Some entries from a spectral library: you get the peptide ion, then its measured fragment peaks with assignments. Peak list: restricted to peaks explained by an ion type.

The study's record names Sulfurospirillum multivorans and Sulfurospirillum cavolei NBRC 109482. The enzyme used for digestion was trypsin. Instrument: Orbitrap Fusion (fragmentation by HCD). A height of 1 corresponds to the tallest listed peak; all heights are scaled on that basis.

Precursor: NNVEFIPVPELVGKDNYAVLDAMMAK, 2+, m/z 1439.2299
(604.273 1.00) (b5)
(457.204 0.66) (b4)
(328.161 0.56) (b3)
(1081.056 0.56) (y20²⁺)
(229.093 0.47) (b2)
(982.995 0.38) (y18²⁺)
(717.357 0.37) (b6)
(587.246 0.36) (b5-NH3)
(700.330 0.34) (b6-NH3)
(551.268 0.29) (y5)
(576.278 0.18) (a5)
(440.178 0.17) (b4-NH3)
(689.362 0.16) (a6)
(1964.982 0.16) (y18)
(1137.597 0.15) (y21²⁺)
(1526.736 0.14) (y14)
(349.190 0.14) (y3)
(779.380 0.14) (y7)
(666.296 0.12) (y6)
(311.135 0.12) (b3-NH3)
(376.187 0.12) (internal-VEF)
(480.231 0.12) (y4)
(699.346 0.11) (b6-H2O)
(635.377 0.11) (internal-PVPELV)
(340.186 0.09) (internal-PEL)
(536.308 0.09) (internal-PVPEL)
(1341.616 0.08) (y12)
(878.448 0.08) (y8)
(1430.723 0.08) (precursor-NH3²⁺)
(586.264 0.08) (b5-H2O)
(949.487 0.08) (y9)
(1226.593 0.07) (y11)
(300.167 0.07) (a3)
(913.479 0.06) (b8)
(218.150 0.06) (y2)
(814.410 0.06) (b7)
(439.256 0.06) (internal-VPEL)
(490.231 0.06) (internal-NVEF)
(343.161 0.05) (internal-NVE)
(129.102 0.05) (y1-H2O)
(1625.801 0.05) (y15)
(227.103 0.04) (internal-PE)
(624.372 0.04) (internal-PELVGK)
(1211.132 0.04) (y22²⁺)
Confidence: 0.99

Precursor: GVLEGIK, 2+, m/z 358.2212
(129.102 1.00) (a2)
(559.346 0.35) (y5)
(300.156 0.29) (internal-LEG)
(317.219 0.23) (y3)
(147.113 0.22) (y1)
(446.262 0.16) (y4)
(243.134 0.13) (internal-LE)
(157.097 0.11) (b2)
(130.086 0.09) (y1-NH3)
(428.251 0.09) (y4-H2O)
(215.139 0.08) (internal-LE-CO)
(260.197 0.06) (y2)
(143.118 0.06) (internal-GI-CO)
(187.072 0.03) (internal-EG)
(413.240 0.02) (internal-LEGI)
(282.145 0.02) (internal-LEG-H2O)
(171.113 0.01) (internal-GI)
(242.187 0.01) (a3)
Confidence: 0.99

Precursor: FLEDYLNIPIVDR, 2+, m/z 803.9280
(599.352 1.00) (y5)
(826.479 0.61) (y7)
(233.165 0.60) (a2)
(120.081 0.49) (Imm-F)
(939.563 0.47) (y8)
(261.160 0.34) (b2)
(1217.653 0.30) (y10)
(1346.696 0.27) (y11)
(1102.626 0.23) (y9)
(712.436 0.22) (y6)
(175.119 0.22) (y1)
(136.076 0.12) (Imm-Y)
(505.229 0.11) (b4)
(408.140 0.07) (internal-EDY)
(640.298 0.07) (a5)
(389.214 0.07) (y3)
(290.146 0.06) (y2)
(358.161 0.06) (internal-LED)
(245.077 0.06) (internal-ED)
(390.203 0.05) (b3)
(668.292 0.05) (b5)
(582.325 0.05) (y5-NH3)
(243.134 0.05) (internal-LE)
(1328.682 0.04) (y11-H2O)
(521.225 0.04) (internal-LEDY)
(392.182 0.04) (internal-DYL)
(809.454 0.04) (y7-NH3)
(228.134 0.04) (internal-LN)
(895.421 0.04) (b7)
(1008.507 0.03) (b8)
(502.299 0.03) (y4)
(390.130 0.03) (internal-EDY-H2O)
Confidence: 0.99

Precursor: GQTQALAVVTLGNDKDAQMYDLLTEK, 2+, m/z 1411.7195
(377.203 1.00) (y3)
(670.353 0.82) (b7)
(769.422 0.81) (b8)
(603.372 0.80) (y5)
(490.288 0.67) (y4)
(1403.214 0.66) (precursor-NH3²⁺)
(1741.813 0.59) (y15+i)
(486.231 0.53) (b5)
(751.411 0.46) (b8-H2O)
(868.489 0.46) (b9)
(652.342 0.38) (b7-H2O)
(599.316 0.38) (b6)
(1740.810 0.36) (y15)
(301.151 0.32) (internal-TQA)
(1212.602 0.29) (y10+i)
(718.399 0.28) (y6)
(230.113 0.28) (internal-QT)
(881.461 0.28) (y7)
(1211.600 0.27) (y10)
(186.087 0.27) (b2)
(581.306 0.26) (b6-H2O)
(752.397 0.26) (b8-NH3)
(653.322 0.23) (b7-NH3)
(582.287 0.22) (b6-NH3)
(1013.505 0.19) (y8+i)
(1064.609 0.19) (b11-H2O)
(969.540 0.18) (b10)
(469.205 0.18) (b5-NH3)
(147.113 0.17) (y1)
(1012.502 0.17) (y8)
(129.102 0.17) (y1-H2O)
(741.428 0.16) (a8)
(468.220 0.15) (b5-H2O)
(358.172 0.15) (internal-QTQ)
(355.234 0.15) (internal-ALAV)
(1954.944 0.15) (y17)
(397.183 0.15) (b4-H2O)
(276.155 0.14) (y2)
(287.135 0.14) (b3)
Confidence: 0.99

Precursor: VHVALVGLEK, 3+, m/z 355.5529
(237.135 1.00) (b2)
(446.262 0.92) (y4)
(407.241 0.84) (b4)
(336.203 0.80) (b3)
(258.145 0.70) (y2-H2O)
(143.118 0.49) (internal-VA-CO)
(520.325 0.40) (b5)
(129.102 0.40) (y1-H2O)
(147.113 0.38) (y1)
(276.156 0.37) (y2)
(171.113 0.28) (internal-VA)
(421.256 0.27) (internal-HVAL)
(130.086 0.24) (y1-NH3)
(492.330 0.20) (a5)
(209.140 0.17) (a2)
(308.172 0.15) (internal-HVA)
(545.330 0.13) (y5)
(389.240 0.11) (y3)
(379.246 0.05) (a4)
(284.197 0.05) (internal-VAL)
(157.097 0.04) (internal-VG)
(300.156 0.04) (internal-GLE)
(270.181 0.04) (internal-LVG)
(215.139 0.03) (internal-LE-CO)
(243.134 0.03) (internal-LE)
(399.224 0.02) (internal-VGLE)
(318.193 0.02) (b3-H2O)
(428.251 0.02) (y4-H2O)
(195.124 0.02) (y3²⁺)
(371.229 0.02) (y3-H2O)
Confidence: 0.99